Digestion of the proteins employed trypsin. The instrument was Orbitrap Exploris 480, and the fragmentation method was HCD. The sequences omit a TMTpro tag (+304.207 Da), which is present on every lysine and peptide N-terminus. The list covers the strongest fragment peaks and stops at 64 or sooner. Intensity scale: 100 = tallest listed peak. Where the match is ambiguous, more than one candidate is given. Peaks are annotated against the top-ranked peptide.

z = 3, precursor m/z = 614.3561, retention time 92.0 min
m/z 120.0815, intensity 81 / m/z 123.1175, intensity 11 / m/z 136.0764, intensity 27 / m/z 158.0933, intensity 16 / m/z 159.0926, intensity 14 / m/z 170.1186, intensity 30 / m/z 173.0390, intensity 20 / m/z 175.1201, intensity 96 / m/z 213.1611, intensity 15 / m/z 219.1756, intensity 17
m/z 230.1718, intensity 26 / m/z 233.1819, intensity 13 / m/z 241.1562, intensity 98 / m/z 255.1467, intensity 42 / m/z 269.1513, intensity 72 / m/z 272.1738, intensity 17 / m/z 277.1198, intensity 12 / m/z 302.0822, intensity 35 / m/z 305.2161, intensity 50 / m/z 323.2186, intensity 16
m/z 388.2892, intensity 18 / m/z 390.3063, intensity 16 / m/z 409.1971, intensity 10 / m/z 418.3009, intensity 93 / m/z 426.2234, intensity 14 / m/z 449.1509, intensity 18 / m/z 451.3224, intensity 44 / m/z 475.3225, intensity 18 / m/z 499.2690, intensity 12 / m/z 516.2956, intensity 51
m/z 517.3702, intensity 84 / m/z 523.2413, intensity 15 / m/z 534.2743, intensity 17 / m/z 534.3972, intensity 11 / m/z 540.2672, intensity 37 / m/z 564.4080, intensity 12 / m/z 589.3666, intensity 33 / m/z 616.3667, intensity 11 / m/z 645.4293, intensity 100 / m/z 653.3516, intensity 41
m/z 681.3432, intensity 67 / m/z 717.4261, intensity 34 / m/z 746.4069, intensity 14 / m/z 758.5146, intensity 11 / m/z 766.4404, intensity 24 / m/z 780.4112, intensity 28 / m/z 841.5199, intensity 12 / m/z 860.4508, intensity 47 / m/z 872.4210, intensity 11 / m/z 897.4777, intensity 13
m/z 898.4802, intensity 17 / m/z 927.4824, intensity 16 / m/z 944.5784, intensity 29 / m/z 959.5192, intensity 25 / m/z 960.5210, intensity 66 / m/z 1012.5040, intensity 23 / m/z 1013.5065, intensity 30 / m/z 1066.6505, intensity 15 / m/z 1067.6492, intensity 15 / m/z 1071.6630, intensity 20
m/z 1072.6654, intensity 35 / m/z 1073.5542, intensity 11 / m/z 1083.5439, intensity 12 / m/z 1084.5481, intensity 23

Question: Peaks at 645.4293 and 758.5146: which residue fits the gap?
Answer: The difference is 113.0853, which corresponds to leucine or isoleucine (L/I), residue mass 113.0841.

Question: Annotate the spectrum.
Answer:
175.1201 y1
426.2234 y3
540.2672 y4
653.3516 y5
766.4404 y6
897.4777 y7
1012.5040 y8
1083.5439 y9
418.3009 b1
517.3702 b2
645.4293 b3
758.5146 b4
944.5784 b6
158.0933 y1-NH3
409.1971 y3-NH3
523.2413 y4-NH3
390.3063 a1
305.2161 tag ion

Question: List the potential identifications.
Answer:
- LVQLADMLLNHNR [99%]

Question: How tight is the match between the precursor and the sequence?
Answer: From the calculated m/z, 614.3511, an error of +8.2 ppm follows.

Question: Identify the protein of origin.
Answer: Myb-binding protein 1A (Mybbp1a, Q7TPV4), residues 543 to 555.

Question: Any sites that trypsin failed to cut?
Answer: Missed sites: 0.